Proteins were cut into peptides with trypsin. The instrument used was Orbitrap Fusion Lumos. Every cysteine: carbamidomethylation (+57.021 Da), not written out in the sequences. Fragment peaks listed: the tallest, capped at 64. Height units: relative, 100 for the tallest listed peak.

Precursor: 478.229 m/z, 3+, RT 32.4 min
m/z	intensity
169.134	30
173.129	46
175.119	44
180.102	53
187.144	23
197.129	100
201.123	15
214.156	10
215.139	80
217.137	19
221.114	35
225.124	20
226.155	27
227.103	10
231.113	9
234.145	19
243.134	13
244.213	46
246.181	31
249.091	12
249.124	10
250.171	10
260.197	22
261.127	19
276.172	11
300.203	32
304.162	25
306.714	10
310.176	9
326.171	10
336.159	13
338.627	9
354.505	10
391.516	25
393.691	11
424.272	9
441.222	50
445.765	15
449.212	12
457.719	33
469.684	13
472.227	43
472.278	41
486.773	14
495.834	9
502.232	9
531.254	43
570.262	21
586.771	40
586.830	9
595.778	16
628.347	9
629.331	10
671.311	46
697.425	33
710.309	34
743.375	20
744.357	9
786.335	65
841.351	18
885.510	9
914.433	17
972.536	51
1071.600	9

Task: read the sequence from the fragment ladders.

The precursor sits at m/z 478.229 with charge 3+, so the neutral mass is 1431.665 Da.

y series, C-terminal end first, starting from the mass of water plus a proton (19.018):
y1 175.119: +156.101 = R
y2 304.162: +129.043 = E
y3 441.222: +137.060 = H
y4 570.262: +129.040 = E
y5 671.311: +101.049 = T
y6 786.335: +115.024 = D
y7 914.433: +128.098 = K
From the end of the y ladder to the whole peptide (MH+): 518.24 = an unread stretch

Combined: [gap 518.24]KDTEHER. These steps give only the mass of each gap.

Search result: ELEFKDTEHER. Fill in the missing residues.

518.24 = ELEF (calculated 518.238)
The whole peptide comes to 1431.663 Da, against 1431.665 measured.

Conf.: confident, 99%
Fragment matches: 175.119 (y1+), 215.139 (a2+), 221.114 (y3++), 225.124 (b2-H2O+), 243.134 (b2+), 276.172 (int FK), 304.162 (y2+), 336.159 (y5++), 354.505 (y8+++), 441.222 (y3+), 457.719 (y7++), 472.227 (precursor-H2O+++), 531.254 (y8++), 570.262 (y4+), 586.771 (y9-H2O++), 595.778 (y9++), 629.331 (b5-H2O+), 671.311 (y5+), 744.357 (b6-H2O+), 786.335 (y6+), 914.433 (y7+)